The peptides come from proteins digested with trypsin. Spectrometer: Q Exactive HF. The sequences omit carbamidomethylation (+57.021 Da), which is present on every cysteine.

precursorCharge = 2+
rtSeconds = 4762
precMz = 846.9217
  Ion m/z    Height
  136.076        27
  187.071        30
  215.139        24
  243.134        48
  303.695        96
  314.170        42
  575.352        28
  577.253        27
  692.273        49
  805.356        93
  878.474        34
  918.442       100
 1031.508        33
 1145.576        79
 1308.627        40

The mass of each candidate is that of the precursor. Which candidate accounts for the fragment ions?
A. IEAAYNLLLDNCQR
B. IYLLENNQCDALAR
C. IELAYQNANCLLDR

A, that is, IEAAYNLLLDNCQR. Count of matched b and y ions: 8 for A, 0 for B and 1 for C.

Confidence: 99%
Explained peaks: 577.253: y(4), 692.273: y(5), 805.356: y(6), 918.442: y(7), 1145.576: y(9), 1308.627: y(10), 243.134: b(2), 314.170: b(3), 215.139: a(2), 136.076: imm Y